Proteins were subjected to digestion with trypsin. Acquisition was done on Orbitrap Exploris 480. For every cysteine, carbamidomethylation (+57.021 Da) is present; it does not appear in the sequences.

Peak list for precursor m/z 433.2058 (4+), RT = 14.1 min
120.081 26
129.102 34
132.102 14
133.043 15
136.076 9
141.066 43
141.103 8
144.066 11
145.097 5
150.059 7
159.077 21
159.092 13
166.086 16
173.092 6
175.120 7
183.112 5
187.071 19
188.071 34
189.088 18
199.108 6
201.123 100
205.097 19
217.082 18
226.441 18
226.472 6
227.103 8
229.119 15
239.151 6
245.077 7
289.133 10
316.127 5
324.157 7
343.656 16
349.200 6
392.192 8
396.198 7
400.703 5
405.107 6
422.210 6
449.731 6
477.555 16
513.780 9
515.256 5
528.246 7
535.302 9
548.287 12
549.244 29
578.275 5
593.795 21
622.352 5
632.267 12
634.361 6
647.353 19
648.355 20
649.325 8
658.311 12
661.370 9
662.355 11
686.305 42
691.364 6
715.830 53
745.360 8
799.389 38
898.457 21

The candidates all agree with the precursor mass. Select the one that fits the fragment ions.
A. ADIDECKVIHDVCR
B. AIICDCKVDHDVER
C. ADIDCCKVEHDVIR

ADIDECKVIHDVCR, labeled A.

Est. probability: 99%
Explained peaks:
y1 175.120
y4 549.244
y5 686.305
y5(2+) 343.656
y6 799.389
y7 898.457
y7(2+) 449.731
y8(2+) 513.780
y9(2+) 593.795
y9(3+) 396.198
y10(2+) 658.311
y11(2+) 715.830
y11(3+) 477.555
b2 187.071
a2 159.077
internal DEC 405.107
immonium C(cam) 133.043